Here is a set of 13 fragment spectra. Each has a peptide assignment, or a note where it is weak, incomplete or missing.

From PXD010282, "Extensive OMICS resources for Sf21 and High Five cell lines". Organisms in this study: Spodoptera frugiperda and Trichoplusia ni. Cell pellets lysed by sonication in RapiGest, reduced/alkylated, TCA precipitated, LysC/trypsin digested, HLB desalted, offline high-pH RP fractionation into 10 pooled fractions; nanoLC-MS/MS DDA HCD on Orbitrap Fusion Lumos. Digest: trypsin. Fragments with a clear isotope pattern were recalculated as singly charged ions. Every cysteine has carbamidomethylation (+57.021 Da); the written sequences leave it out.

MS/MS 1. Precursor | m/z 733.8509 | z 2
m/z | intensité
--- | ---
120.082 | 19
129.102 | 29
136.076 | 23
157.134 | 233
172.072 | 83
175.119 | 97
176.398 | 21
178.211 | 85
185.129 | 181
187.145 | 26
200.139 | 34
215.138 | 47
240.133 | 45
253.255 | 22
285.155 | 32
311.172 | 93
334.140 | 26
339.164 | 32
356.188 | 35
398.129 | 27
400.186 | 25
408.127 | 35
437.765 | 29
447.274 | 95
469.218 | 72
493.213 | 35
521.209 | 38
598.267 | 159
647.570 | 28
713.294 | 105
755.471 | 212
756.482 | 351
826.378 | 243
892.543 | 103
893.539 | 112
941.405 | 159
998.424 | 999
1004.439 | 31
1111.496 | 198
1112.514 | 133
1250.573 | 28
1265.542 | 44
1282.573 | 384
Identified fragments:
  175.119 y1
  469.218 y3
  598.267 y4
  713.294 y5
  826.378 y6
  941.405 y7
  998.424 y8
  1282.573 y11
  185.129 b2
  1265.542 y11-NH3
  339.164 b4-NH3
  157.134 a2
  172.072 internal GN
  285.155 internal LGN
  400.186 internal NLGD
  136.076 immonium Y
Peptide call: ALGNLGDLDEYMR
ID confidence: 0.99

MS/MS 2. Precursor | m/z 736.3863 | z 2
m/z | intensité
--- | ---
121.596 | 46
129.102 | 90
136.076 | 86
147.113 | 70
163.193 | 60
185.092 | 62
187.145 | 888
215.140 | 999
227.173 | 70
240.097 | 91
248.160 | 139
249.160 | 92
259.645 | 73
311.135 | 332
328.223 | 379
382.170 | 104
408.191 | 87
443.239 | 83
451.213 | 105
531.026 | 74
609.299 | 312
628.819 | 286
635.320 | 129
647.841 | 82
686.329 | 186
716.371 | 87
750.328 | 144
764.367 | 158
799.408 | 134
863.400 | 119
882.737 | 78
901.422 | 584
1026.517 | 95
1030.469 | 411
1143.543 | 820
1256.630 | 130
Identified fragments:
  147.113 y1
  248.160 y2
  408.191 y3
  635.320 y5
  764.367 y6
  901.422 y7
  451.213 y7²⁺
  1030.469 y8
  1143.543 y9
  1256.630 y10
  628.819 y10²⁺
  215.140 b2
  328.223 b3
  129.102 y1-H2O
  187.145 a2
  227.173 internal LI
Peptide call: TLILEHENLCTK as its M+1 isotope
ID confidence: 0.99

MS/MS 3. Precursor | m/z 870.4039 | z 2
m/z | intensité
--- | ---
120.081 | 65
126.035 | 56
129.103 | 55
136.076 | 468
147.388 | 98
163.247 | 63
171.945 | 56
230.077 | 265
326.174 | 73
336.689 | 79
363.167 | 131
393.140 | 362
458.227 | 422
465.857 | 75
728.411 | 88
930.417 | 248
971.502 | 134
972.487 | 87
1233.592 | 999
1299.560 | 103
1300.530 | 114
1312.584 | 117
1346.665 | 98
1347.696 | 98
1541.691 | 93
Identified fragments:
  728.411 y5
  971.502 y7
  1233.592 y9
  1346.665 y10
  230.077 b2
  393.140 b3
  120.081 immonium F
  136.076 immonium Y
Peptide call: NDYIFDNEVYYKR as its M+1 isotope
ID confidence: 0.70
Runners-up: something unlisted - 0.30

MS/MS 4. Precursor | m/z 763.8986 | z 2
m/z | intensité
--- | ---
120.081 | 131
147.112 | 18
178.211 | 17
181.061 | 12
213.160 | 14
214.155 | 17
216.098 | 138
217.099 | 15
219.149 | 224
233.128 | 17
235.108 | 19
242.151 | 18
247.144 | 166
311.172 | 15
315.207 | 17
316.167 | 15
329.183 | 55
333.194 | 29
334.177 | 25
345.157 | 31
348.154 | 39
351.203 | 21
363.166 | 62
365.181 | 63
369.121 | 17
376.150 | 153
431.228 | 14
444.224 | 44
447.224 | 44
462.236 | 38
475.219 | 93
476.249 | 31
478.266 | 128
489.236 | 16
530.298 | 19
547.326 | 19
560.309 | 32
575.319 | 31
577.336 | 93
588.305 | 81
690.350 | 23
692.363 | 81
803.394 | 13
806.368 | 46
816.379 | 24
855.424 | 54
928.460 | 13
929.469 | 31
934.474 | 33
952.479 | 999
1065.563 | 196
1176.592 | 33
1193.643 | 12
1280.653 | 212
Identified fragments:
  147.112 y1
  365.181 y2
  478.266 y3
  577.336 y4
  692.363 y5
  855.424 y6
  952.479 y7
  1065.563 y8
  1280.653 y10
  247.144 b2
  334.177 b3
  462.236 b4
  575.319 b5
  348.154 y2-NH3
  560.309 y4-NH3
  934.474 y7-H2O
  1176.592 y9-NH3
  588.305 y9-H2O²⁺
  316.167 b3-H2O
  444.224 b4-H2O
  219.149 a2
  547.326 a5
  213.160 internal VL
  214.155 internal QL-CO
  216.098 internal SQ
  217.099 internal FS-H2O
  235.108 internal FS
  242.151 internal QL
  311.172 internal SQL-H2O
  329.183 internal SQL
  345.157 internal FSQ-H2O
  363.166 internal FSQ
  376.150 internal PYD
  431.228 internal VLW[+31.9898]
  475.219 internal PYDV
  476.249 internal FSQL
  489.236 internal LPYD
  806.368 internal PYDVLW[+31.9898]
  120.081 immonium F
Peptide call: VFSQLPYDVLW[+31.9898]K
ID confidence: 0.85
Runners-up: VFSQLPYDVIW[+31.9898]K - 0.05

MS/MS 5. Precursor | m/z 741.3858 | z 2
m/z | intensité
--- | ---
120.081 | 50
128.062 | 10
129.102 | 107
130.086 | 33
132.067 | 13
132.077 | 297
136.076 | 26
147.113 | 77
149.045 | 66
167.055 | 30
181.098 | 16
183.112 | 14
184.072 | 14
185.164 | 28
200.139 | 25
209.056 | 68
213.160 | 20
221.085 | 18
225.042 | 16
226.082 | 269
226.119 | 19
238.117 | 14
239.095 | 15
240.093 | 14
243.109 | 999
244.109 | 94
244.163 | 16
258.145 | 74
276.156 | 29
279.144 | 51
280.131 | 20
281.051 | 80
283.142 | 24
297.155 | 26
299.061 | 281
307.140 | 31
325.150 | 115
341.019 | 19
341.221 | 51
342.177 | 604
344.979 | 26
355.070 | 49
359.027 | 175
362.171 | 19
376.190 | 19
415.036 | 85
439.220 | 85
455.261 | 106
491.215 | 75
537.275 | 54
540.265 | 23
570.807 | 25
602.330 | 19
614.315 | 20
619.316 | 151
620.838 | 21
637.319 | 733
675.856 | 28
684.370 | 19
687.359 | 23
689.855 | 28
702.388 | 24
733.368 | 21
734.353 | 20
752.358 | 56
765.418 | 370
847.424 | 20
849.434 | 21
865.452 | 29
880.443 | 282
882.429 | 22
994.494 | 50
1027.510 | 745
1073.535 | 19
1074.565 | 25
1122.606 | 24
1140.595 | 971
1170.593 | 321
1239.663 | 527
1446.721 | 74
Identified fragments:
  147.113 y1
  276.156 y2
  439.220 y3
  540.265 y4
  637.319 y5
  765.418 y6
  880.443 y7
  1027.510 y8
  1140.595 y9
  570.807 y9²⁺
  1239.663 y10
  684.370 y11²⁺
  243.109 b2
  342.177 b3
  455.261 b4
  602.330 b5
  129.102 y1-H2O
  130.086 y1-NH3
  258.145 y2-H2O
  675.856 y11-NH3²⁺
  226.082 b2-NH3
  325.150 b3-NH3
  185.164 internal VL-CO
  213.160 internal VL
  341.221 internal QVL
  362.171 internal PTY
  376.190 internal LFD
  491.215 internal PTYE
  120.081 immonium F
  136.076 immonium Y
Peptide call: NQVLFDKPTYEK
ID confidence: 0.99

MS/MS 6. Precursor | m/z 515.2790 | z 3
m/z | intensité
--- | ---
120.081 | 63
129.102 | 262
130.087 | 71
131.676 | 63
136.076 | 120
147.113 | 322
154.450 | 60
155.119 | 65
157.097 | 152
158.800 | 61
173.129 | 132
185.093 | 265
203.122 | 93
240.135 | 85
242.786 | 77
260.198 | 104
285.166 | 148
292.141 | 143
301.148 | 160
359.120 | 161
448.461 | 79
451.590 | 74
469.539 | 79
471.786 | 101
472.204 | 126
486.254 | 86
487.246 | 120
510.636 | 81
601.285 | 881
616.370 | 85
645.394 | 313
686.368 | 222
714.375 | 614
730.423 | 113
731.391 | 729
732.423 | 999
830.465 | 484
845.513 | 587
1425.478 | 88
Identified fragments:
  147.113 y1
  260.198 y2
  616.370 y5
  731.391 y6
  830.465 y7
  285.166 b2
  487.246 b3
  601.285 b4
  301.148 b4²⁺
  714.375 b5
  129.102 y1-H2O
  130.087 y1-NH3
  292.141 b4-H2O²⁺
  359.120 internal DDQ
  472.204 internal DDQL
Peptide call: RQW[+15.9949]NLVDDQLLK
ID confidence: 0.75
Runners-up: something unlisted - 0.25

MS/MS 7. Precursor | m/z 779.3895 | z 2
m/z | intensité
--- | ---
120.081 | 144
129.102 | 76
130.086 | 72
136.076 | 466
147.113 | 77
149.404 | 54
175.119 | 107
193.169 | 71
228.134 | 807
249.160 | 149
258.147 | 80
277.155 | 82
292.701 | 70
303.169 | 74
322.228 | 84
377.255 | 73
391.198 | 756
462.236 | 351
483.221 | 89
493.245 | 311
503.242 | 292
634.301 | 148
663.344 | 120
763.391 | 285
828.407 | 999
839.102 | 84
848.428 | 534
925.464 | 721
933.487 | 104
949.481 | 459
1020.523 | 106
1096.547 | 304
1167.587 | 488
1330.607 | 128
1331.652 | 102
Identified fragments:
  147.113 y1
  493.245 y4
  663.344 y6
  848.428 y8
  949.481 y9
  1096.547 y10
  1167.587 y11
  228.134 b2
  391.198 b3
  462.236 b4
  129.102 y1-H2O
  130.086 y1-NH3
  258.147 y2-NH3
  249.160 internal LY-CO
  277.155 internal LY
  483.221 internal YAFT
  120.081 immonium F
  136.076 immonium Y
Peptide call: [+43.0058]-ALYAFTGQGISMQK
ID confidence: 0.90

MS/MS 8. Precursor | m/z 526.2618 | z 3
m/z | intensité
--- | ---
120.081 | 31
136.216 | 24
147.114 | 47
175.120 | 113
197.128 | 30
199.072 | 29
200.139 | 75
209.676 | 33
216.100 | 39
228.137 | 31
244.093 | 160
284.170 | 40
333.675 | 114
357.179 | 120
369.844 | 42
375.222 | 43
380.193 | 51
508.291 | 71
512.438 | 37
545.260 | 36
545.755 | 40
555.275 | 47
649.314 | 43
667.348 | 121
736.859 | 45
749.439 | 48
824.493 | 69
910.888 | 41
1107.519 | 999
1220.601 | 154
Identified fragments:
  175.120 y1
  333.675 y5²⁺
  1107.519 y9
  1220.601 y10
  667.348 y11²⁺
  244.093 b2
  357.179 b3
  649.314 y5-NH3
  545.260 y9-H2O²⁺
  545.755 y9-NH3²⁺
  216.100 a2
Peptide call: NELIPQTN[+0.9840]GYRDR
ID confidence: 0.85
Runners-up: something unlisted - 0.15

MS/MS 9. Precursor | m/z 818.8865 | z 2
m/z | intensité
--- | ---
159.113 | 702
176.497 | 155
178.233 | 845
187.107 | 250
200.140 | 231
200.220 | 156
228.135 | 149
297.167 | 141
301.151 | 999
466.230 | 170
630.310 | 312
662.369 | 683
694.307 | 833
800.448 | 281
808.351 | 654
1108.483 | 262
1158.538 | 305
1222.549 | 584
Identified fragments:
  694.307 y6
  808.351 y7
  1108.483 y10
  1222.549 y11
  187.107 b2
  301.151 b3
  630.310 y6-CH4SO
  1158.538 y11-CH4SO
  159.113 a2
  200.140 internal NL-CO
  228.135 internal NL
Peptide call: SVNLNSNVNPSSEM[+15.9949]K as its M+1 isotope
ID confidence: 0.85
Runners-up: something unlisted - 0.15

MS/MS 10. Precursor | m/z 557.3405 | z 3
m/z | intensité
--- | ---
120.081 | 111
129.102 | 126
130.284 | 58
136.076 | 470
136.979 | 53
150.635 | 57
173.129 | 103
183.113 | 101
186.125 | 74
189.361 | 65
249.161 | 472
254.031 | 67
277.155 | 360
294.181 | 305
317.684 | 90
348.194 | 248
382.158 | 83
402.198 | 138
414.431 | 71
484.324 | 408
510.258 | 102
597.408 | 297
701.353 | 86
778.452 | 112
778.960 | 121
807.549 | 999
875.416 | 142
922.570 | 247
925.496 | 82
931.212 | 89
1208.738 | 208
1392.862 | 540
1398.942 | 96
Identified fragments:
  186.125 y3²⁺
  484.324 y4
  597.408 y5
  807.549 y7
  922.570 y8
  1208.738 y11
  1392.862 y13
  277.155 b2
  348.194 b3
  249.161 a2
  402.198 internal TGKD
  136.076 immonium Y
Peptide call: IYAITGKDPLLLVPR as its M+1 isotope
ID confidence: 0.99

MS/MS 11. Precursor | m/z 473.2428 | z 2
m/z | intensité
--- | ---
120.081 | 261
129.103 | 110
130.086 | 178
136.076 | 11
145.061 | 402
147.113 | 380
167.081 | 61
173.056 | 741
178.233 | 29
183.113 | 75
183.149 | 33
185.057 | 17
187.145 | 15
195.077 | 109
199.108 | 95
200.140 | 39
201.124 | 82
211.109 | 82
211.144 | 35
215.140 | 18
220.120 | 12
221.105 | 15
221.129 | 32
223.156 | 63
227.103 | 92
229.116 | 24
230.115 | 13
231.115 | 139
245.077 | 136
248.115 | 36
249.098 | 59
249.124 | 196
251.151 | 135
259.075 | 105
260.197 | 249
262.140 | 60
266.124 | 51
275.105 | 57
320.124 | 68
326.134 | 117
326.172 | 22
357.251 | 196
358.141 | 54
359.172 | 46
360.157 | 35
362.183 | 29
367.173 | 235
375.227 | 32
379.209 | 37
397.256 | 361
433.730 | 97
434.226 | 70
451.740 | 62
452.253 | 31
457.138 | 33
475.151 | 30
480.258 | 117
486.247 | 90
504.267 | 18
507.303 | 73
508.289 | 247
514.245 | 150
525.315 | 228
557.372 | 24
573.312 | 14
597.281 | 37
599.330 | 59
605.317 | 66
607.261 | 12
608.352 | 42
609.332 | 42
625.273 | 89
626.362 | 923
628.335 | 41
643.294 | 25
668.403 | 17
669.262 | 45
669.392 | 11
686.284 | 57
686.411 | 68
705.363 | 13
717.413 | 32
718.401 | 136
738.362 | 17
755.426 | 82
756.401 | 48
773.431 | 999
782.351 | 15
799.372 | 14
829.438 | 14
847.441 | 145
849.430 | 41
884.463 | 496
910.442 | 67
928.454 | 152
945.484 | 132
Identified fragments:
  147.113 y1
  260.197 y2
  397.256 y3
  525.315 y4
  626.362 y5
  773.431 y6
  173.056 b1
  320.124 b2
  686.284 b5
  799.372 b6
  129.103 y1-H2O
  130.086 y1-NH3
  507.303 y4-H2O
  508.289 y4-NH3
  608.352 y5-H2O
  609.332 y5-NH3
  755.426 y6-H2O
  756.401 y6-NH3
  669.262 b5-NH3
  782.351 b6-NH3
  145.061 a1
  945.484 parent
  221.129 internal FT-CO
  223.156 internal HI-CO
  230.115 internal TQ
  231.115 internal FT-H2O
  249.124 internal FT
  251.151 internal HI
  266.124 internal QH
  367.173 internal TQH
  379.209 internal QHI
  480.258 internal TQHI
  120.081 immonium F
Peptide call: [+43.0058]-EFTQHIK
ID confidence: 0.90

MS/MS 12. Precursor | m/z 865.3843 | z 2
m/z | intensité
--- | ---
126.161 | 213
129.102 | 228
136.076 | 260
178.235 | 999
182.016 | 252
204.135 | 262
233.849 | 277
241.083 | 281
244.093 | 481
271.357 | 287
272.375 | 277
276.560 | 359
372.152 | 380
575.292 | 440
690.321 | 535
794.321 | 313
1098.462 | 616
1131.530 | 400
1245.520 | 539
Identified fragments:
  204.135 y2
  575.292 y5
  690.321 y6
  1098.462 y9
  1245.520 y10
  244.093 b2
  372.152 b3
  129.102 y1-H2O
Peptide call: NEQLFTCFN[+0.9840]GWQGK
ID confidence: 0.99

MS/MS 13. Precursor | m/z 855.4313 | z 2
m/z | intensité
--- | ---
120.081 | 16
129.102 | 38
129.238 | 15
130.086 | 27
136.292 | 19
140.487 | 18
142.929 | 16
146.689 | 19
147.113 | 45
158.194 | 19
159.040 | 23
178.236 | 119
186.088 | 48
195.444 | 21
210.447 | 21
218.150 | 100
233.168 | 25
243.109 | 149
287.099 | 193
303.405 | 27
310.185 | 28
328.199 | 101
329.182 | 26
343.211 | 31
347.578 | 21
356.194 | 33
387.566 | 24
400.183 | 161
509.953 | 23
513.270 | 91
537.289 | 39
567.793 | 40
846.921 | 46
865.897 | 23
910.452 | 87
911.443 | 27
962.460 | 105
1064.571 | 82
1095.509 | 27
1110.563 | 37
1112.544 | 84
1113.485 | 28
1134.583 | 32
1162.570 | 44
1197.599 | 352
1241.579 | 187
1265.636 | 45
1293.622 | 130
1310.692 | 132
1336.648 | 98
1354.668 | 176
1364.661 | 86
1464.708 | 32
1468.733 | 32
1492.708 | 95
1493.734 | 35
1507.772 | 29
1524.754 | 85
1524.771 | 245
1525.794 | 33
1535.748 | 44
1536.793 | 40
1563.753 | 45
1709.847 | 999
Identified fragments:
  147.113 y1
  218.150 y2
  1112.544 y10
  1241.579 y11
  1354.668 y12
  1524.771 y14
  186.088 b2
  243.109 b3
  356.194 b4
  962.460 b9
  1162.570 b11
  1293.622 b12
  1364.661 b13
  1492.708 b14
  1563.753 b15
  129.102 y1-H2O
  130.086 y1-NH3
  328.199 y3-H2O
  329.182 y3-NH3
  1095.509 y10-NH3
  1336.648 y12-H2O
  1507.772 y14-NH3
  1134.583 a11
  1464.708 a14
  1535.748 a15
  846.921 parent-NH3²⁺
  1709.847 parent
Peptide call: GQGLIENLDSLMAQAK + a sodium ion in place of a proton (+21.982 Da) (site open)
ID confidence: 0.90